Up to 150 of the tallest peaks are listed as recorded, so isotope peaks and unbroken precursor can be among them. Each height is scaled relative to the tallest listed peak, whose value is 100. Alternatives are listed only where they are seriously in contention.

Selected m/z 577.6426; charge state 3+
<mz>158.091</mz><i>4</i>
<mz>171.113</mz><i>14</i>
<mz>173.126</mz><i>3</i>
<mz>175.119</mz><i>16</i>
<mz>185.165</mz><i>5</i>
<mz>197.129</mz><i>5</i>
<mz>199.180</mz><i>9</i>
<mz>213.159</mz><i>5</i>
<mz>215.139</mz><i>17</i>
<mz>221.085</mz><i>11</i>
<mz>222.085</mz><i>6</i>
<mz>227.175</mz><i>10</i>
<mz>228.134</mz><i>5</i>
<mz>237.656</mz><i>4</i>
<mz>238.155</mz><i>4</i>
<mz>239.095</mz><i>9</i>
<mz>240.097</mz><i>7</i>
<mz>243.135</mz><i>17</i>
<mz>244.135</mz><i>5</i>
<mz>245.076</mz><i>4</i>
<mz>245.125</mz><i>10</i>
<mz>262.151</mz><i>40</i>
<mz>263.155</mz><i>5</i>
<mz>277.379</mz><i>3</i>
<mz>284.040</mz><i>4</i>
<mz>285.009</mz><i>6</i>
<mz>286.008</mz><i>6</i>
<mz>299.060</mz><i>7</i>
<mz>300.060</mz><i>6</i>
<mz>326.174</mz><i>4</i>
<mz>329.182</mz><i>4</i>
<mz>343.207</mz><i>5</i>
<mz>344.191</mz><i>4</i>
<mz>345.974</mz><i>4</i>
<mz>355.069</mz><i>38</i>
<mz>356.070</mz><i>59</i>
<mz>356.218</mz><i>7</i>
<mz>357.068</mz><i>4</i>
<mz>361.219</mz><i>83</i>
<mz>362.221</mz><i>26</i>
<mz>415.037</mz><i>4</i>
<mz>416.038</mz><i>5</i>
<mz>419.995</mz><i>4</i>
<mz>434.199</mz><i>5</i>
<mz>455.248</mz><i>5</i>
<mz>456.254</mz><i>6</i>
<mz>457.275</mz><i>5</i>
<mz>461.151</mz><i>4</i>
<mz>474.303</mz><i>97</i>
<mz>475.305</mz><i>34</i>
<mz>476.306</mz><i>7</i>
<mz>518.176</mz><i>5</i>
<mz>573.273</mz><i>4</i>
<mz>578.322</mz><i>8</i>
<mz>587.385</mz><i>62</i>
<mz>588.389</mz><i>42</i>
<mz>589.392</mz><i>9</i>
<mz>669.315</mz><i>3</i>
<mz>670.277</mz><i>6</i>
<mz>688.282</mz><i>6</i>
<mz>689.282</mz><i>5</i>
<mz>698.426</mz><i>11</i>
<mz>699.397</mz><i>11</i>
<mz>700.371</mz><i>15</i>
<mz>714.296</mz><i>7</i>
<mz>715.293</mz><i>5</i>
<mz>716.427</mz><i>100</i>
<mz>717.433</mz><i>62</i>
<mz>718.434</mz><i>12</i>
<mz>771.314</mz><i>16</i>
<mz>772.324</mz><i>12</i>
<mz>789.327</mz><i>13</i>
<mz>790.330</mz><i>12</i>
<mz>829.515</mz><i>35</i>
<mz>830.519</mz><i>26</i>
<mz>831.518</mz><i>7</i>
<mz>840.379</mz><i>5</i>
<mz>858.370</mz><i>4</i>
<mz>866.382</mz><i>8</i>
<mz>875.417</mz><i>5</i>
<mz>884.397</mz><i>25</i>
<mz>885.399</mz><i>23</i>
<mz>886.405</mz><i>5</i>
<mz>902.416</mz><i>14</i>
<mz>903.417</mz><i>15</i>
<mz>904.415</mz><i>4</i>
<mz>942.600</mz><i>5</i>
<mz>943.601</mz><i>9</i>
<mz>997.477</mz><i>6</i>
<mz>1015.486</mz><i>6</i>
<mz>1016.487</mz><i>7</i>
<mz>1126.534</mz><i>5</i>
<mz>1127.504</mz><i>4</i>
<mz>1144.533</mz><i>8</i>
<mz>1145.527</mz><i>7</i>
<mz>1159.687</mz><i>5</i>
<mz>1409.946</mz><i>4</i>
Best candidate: GLGTDEDTLIEILVSR
Conf.: very high
Chemical formula: C74H127N19O28
Calculated mass: 1729.9098 Da
Mass error: -2.2 ppm
Explained intensity: 77%
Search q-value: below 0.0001
Peak identities:
m/z 716.427: y6
m/z 474.303: y4
m/z 361.219: y3
m/z 587.385: y5
m/z 717.433: y6 isotope
m/z 588.389: y5 isotope
m/z 262.151: y2
m/z 829.515: y7
m/z 475.305: y4 isotope
m/z 830.519: y7 isotope
m/z 362.221: y3 isotope
m/z 884.397: b9-H2O
m/z 885.399: b9-H2O isotope
m/z 215.139: int. TL
m/z 243.135: int. IE
m/z 175.119: y1
m/z 771.314: b8-H2O
m/z 903.417: b9 isotope
m/z 171.113: b2
m/z 902.416: b9
m/z 789.327: b8
m/z 790.330: b8 isotope
m/z 718.434: y6 2nd isotope
m/z 772.324: b8-H2O isotope
m/z 699.397: y6-NH3
m/z 698.426: y6-H2O
m/z 245.125: y2-NH3
m/z 227.175: int. LI
m/z 589.392: y5 2nd isotope
m/z 199.180: int. LI-CO
m/z 1144.533: b11
m/z 831.518: y7 2nd isotope
m/z 476.306: y4 2nd isotope
m/z 1016.487: b10 isotope
m/z 356.218: int. LIE
m/z 1145.527: b11 isotope
m/z 688.282: b7
m/z 997.477: b10-H2O
m/z 1015.486: b10
m/z 228.134: b3
m/z 213.159: int. LV
m/z 185.165: int. LV-CO
m/z 263.155: y2 isotope
m/z 942.600: y8
m/z 689.282: b7 isotope
m/z 886.405: b9-H2O 2nd isotope
m/z 197.129: int. TL-H2O
m/z 343.207: y3-H2O
m/z 1126.534: b11-H2O
m/z 244.135: int. IE isotope
m/z 457.275: y4-NH3
m/z 904.415: b9 2nd isotope
m/z 461.151: int. TDED
m/z 329.182: b4
m/z 344.191: y3-NH3
m/z 158.091: y1-NH3
m/z 245.076: int. DE
m/z 237.656: y4++

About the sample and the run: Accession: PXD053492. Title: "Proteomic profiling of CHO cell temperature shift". Biological source: Cricetulus griseus. Sample details: strain: CHO-K1 (monoclonal antibody producing); material: cells; medium: SFM-II; treatment: temperature shift to 31 °C. enzyme=trypsin. Fragmentation: HCD; instrument: Orbitrap Eclipse.